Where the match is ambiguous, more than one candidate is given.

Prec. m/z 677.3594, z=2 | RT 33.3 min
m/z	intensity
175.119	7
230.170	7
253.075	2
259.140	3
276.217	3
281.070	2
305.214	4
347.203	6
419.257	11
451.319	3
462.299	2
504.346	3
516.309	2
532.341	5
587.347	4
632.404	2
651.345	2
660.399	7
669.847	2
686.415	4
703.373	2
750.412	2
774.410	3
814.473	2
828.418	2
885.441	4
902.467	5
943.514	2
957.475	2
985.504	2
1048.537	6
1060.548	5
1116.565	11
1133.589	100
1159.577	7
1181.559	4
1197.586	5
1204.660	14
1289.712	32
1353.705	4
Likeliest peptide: (tmtpro)-M(ox)QAVQEATR
Confidence in the match: good
Formula: C49[13C]7H97N15[15N]2O19S
Monoisotopic mass: 1352.7043 Da
Precursor mass error: -0.0 ppm
Intensity explained: 20%
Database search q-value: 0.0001
Protein match: Plectin (Plec, Q9QXS1)
Order not shown by the fragments: Q5-E6, A7-T8
Assignments:
175.119	7	y1
230.170	7	none
253.075	2	none
259.140	3	y2-NH3
276.217	3	none
281.070	2	none
305.214	4	cleaved tag
347.203	6	y3
419.257	11	none
451.319	3	none
462.299	2	none
504.346	3	none
516.309	2	b2-CH4SO
532.341	5	none
587.347	4	b3-CH4SO
632.404	2	none
651.345	2	b3
660.399	7	none
669.847	2	none
686.415	4	b4-CH4SO
703.373	2	y6
750.412	2	b4
774.410	3	y7
814.473	2	b5-CH4SO
828.418	2	none
885.441	4	y8-NH3
902.467	5	y8
943.514	2	b6-CH4SO
957.475	2	none
985.504	2	none
1048.537	6	none
1060.548	5	b7-H2O
1116.565	11	none
1133.589	100	none
1159.577	7	none
1181.559	4	none
1197.586	5	none
1204.660	14	none
1289.712	32	none
1353.705	4	prec

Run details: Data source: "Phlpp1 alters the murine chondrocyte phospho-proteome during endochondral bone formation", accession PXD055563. Source species: Mus musculus. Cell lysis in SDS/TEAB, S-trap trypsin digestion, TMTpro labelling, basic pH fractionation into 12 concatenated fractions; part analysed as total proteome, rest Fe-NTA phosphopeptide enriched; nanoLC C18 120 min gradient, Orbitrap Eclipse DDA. Recorded for this sample: material: chondrocytes; extract: total protein (unenriched); fraction: 04. Digestion: trypsin.